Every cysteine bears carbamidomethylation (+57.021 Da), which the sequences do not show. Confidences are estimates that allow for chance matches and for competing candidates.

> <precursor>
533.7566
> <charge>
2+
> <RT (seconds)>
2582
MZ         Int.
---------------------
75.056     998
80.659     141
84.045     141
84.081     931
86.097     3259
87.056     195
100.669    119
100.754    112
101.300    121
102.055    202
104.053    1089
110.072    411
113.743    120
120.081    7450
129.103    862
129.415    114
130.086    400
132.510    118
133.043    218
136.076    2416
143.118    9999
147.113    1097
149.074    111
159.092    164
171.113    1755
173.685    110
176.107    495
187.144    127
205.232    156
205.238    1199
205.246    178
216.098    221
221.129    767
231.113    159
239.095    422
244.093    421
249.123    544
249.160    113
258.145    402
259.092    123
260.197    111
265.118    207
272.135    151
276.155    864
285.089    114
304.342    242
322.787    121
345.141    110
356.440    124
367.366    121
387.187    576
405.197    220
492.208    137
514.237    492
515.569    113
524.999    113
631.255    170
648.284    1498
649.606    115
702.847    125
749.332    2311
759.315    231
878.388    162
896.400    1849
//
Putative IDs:
1) GIFTNEEEK, 99%
Elemental formula: C46H71N11O18
Calculated mass: 1065.4979 Da
Error: +0.7 ppm
Share of listed intensity explained: 76%
Backbone bonds with an ion: 6 of 8
Residues whose order the peaks leave open: G1-I2, N5-E6
Interpreted peaks:
ion	m/z
y1	147.113
y2	276.155
y3	405.197
y5	648.284
y6	749.332
y7	896.400
b2	171.113
y1-H2O	129.103
y1-NH3	130.086
y2-H2O	258.145
y3-H2O	387.187
y5-NH3	631.255
y7-H2O	878.388
a2	143.118
int. TN	216.098
int. FT-CO	221.129
int. FT-H2O	231.113
int. NE	244.093
int. FT	249.123
int. EE	259.092
int. TNE	345.141
int. FTNE	492.208
immonium E-H2O	84.045
immonium K-NH3	84.081
immonium L/I	86.097
immonium N	87.056
immonium E	102.055
immonium F	120.081

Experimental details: Protein digestion was performed with trypsin. Tandem mass spectra were obtained on Q Exactive.